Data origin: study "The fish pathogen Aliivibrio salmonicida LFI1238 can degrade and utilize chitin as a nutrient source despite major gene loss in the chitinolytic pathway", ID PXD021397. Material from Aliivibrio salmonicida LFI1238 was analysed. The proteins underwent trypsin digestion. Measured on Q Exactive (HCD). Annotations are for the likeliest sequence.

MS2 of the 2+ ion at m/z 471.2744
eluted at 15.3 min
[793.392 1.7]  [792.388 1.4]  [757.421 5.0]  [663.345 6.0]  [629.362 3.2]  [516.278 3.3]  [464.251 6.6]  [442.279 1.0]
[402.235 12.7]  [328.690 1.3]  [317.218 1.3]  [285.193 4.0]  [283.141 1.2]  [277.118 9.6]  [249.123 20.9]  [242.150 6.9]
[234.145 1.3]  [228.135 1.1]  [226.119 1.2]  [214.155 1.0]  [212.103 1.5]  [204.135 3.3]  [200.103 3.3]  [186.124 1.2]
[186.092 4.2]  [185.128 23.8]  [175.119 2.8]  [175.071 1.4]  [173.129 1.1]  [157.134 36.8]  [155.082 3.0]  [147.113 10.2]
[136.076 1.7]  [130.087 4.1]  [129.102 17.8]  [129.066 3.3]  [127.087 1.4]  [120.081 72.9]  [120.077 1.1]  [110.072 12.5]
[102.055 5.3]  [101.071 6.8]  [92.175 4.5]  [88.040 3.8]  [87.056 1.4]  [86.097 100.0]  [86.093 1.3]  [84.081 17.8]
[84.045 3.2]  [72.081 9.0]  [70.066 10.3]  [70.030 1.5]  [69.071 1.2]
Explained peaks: 147.113 [y1], 234.145 [y2], 402.235 [y4], 516.278 [y5], 629.362 [y6], 757.421 [y8], 185.128 [b2], 242.150 [b3], 129.102 [y1-H2O], 130.087 [y1-NH3], 157.134 [a2], 214.155 [a3], 101.071 [internal AG-CO], 129.066 [internal AG], 200.103 [internal AGA], 212.103 [internal NP], 228.135 [internal IN], 283.141 [internal NPA], 70.066 [P immonium], 84.081 [K-NH3 immonium], 86.097 [L/I immonium], 87.056 [N immonium]
Peptide call: LAGAINPASK
Estimated probability: 0.99
Calculated monoisotopic mass: 940.5342 Da
Protein match: Heme transporter protein HuvB, putative periplasmic binding protein (huvB, B6EN28)
Observed mass: 940.534 Da